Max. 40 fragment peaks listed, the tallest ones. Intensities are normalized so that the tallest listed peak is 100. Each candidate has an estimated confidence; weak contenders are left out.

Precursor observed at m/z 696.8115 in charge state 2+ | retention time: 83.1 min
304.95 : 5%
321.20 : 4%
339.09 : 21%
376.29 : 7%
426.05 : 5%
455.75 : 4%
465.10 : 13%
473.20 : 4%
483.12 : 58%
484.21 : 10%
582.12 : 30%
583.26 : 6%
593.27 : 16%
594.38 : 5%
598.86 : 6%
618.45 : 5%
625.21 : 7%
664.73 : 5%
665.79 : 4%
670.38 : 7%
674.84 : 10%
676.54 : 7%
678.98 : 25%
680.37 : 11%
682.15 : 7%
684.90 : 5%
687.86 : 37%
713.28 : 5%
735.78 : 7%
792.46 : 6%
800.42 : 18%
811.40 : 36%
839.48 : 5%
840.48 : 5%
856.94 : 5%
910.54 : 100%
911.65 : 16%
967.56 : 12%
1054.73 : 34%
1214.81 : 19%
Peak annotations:
ion	m/z
y2-H2O+	321.20
y2+	339.09
y3+	426.05
y4-H2O+	465.10
y4+	483.12
y4+ M+1	484.21
y5+	582.12
y5+ M+1	583.26
b3+	593.27
b3+ M+1	594.38
b4+	680.37
precursor-H2O++	687.86
y6+	713.28
y7+	800.42
b5+	811.40
b6+	910.54
b6+ M+1	911.65
b7+	967.56
b8+	1054.73
Top candidate: [TMT6plex]-SYLSMVGSC[Carbamidomethyl]C[Carbamidomethyl] - 99%
Elemental formula: C54[13C]4H94N13[15N]O19S3
Calculated mass: 1391.6086 Da
Mass error: -0.1 ppm
Backbone bonds with an ion: 6 of 9
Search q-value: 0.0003
Cleavage: one end was not made by the enzyme

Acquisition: The biological source of the sample is Homo sapiens. Sample details: material: bronchoalveolar lavage fluid supernatant; mixed groups: active TB pretreatment and end of treatment in one TMT set; extract: albumin and IgG depleted, C18 StageTip fractionated peptides; fraction: fraction 4. Protease: trypsin. For these measurements the instrument was Orbitrap Fusion Lumos and fragmentation was done by CID. Expect fragment mass errors of up to 0.5 m/z.